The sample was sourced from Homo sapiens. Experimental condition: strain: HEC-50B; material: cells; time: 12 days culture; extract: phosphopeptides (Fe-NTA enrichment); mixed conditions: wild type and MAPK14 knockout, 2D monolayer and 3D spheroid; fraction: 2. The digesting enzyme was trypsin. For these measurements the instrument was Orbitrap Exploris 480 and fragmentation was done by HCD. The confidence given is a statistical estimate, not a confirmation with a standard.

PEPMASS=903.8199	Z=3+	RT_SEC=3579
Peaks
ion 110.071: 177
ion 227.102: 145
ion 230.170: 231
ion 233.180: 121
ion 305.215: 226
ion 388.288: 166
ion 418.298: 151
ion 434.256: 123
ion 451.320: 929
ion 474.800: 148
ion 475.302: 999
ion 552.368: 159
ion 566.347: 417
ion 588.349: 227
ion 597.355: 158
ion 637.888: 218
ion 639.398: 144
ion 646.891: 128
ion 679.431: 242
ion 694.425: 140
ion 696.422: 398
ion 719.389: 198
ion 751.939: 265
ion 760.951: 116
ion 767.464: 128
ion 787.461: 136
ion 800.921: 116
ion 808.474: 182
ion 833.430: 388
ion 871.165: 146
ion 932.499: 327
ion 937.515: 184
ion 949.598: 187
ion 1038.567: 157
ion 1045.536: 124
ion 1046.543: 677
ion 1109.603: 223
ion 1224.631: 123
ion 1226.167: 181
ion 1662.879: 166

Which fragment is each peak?
451.320 [y1], 566.347 [y2], 679.431 [y3], 808.474 [y4], 937.515 [y5], 1038.567 [y6], 1109.603 [y7], 1224.631 [y8], 1662.879 [y12], 434.256 [b1], 800.921 [b8++], 949.598 [b3-H3PO4], 475.302 [b3-H3PO4++], 588.349 [b5-H3PO4++], 637.888 [b6-H3PO4++], 694.425 [b7-H3PO4++], 751.939 [b8-H3PO4++], 787.461 [b9-H3PO4++], 871.165 [precursor-H3PO4+++], 227.102 [int. PE], 305.215 [tag ion]

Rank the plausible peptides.
[TMTpro]-EK[TMTpro]T[Phospho]PEVIDATEEIDK[TMTpro], 99%

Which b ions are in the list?
b1 and b8.